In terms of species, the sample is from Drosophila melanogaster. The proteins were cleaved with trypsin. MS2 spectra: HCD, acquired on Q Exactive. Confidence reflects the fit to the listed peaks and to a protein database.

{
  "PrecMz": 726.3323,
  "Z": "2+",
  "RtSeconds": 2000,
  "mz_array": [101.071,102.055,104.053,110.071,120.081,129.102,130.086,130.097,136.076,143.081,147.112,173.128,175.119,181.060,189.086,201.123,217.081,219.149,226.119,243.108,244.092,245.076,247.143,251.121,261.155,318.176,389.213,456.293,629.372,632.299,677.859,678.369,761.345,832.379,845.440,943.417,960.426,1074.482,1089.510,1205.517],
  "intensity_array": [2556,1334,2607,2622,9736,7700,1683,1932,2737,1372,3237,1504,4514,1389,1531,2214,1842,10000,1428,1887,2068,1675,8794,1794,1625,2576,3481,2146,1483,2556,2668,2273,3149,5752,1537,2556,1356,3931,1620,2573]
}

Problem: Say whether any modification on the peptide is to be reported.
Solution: No, none to report.

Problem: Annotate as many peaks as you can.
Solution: y1 +K (147.112); y2 +N (261.155); y3 +G (318.176); y4 +A (389.213); y6 +NE (632.299); y7 +E (761.345); y8 +A (832.379); y10 +NQ (1074.482); y11 +M (1205.517); b2 +VF (247.143); y1-18 (129.102); y1-17 (130.086); y9-17 (943.417); a2 (219.149); internal NQ (243.108); internal EN (244.092); immonium Q (101.071); immonium E (102.055); immonium M (104.053); immonium F (120.081)

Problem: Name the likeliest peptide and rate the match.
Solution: VFMNQAENEAGNK
Match confidence: confident
Next best: none found

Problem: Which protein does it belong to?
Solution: Iron-sulfur clusters transporter ABCB7, mitochondrial (ABCB7, Q9W0C5), residues 333 to 345; number of other genes with the same peptide: 2.

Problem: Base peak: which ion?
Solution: The m/z 219.149 peak is a2, meaning the first 2 residues (VF), charge 1+, minus CO.

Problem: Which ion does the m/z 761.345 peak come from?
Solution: m/z 761.345: y7, the last 7 residues (ENEAGNK), charge 1+.